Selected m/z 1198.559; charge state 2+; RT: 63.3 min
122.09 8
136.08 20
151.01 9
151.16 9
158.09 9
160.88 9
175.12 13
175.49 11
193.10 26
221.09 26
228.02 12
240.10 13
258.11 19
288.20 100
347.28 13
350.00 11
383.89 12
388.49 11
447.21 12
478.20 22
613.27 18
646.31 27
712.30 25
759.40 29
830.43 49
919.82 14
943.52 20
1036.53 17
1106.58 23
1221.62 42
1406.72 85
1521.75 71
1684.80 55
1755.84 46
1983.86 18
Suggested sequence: GYEQYAYDGKDYLALNEDLR - 99%
PTMs: none
Formula: C107H154N26O37
Explained intensity: 80%
Source protein: HLA class I histocompatibility antigen, alpha chain G (HLA-G, P17693)
Protein positions: 136-155
Measured neutral mass: 2395.103 Da
Peak identities:
| m/z | ion |
|---|---|
| 175.12 | y1 |
| 288.20 | y2 |
| 646.31 | y5 |
| 759.40 | y6 |
| 830.43 | y7 |
| 943.52 | y8 |
| 1106.58 | y9 |
| 1221.62 | y10 |
| 1406.72 | y12 |
| 1521.75 | y13 |
| 1684.80 | y14 |
| 1755.84 | y15 |
| 221.09 | b2 |
| 478.20 | b4 |
| 712.30 | b6 |
| 158.09 | y1-NH3 |
| 193.10 | a2 |
| 240.10 | int. EQ-H2O |
| 258.11 | int. EQ |
| 136.08 | imm Y |

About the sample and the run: The sample originates from Homo sapiens. The peptides come from proteins digested with trypsin. How were the ions fragmented? By HCD.